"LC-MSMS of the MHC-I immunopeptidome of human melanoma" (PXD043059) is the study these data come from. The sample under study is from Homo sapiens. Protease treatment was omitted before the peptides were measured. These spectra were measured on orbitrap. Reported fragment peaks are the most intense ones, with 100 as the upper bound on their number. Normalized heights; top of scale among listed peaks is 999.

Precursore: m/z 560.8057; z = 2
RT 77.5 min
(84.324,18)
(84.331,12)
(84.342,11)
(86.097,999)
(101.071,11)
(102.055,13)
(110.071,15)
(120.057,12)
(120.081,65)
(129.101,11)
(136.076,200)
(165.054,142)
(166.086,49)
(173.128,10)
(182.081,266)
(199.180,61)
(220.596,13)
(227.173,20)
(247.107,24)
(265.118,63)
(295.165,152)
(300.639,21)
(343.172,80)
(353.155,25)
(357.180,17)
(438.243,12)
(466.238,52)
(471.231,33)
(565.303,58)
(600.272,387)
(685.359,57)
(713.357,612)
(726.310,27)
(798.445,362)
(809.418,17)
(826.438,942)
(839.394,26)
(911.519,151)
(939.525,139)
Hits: {"RADQELLLY": "firm, 99%"}
PTMs: none
Elemental formula: C50H81N13O16
Monoisotopic mass: 1119.5924 Da
Error: +3.9 ppm
Share of listed intensity explained: 85%
Backbone bonds with an ion: 6 of 8
From protein: Guanine nucleotide-binding protein subunit beta-4 (GNB4, Q9HAV0)
Organism: Homo sapiens
Stretches of unproven order: R1-D3
Interpreted peaks:
imm L/I 86.097
imm Q 101.071
imm E 102.055
imm Y 136.076
y1 182.081
int(LL-CO) 199.180
int(LL) 227.173
y2 295.165
b5^2 300.639
b3 343.172
b6^2 357.180
b4 471.231
b5 600.272
a6 685.359
b6 713.357
a7 798.445
b7-NH3 809.418
b7 826.438
b8 939.525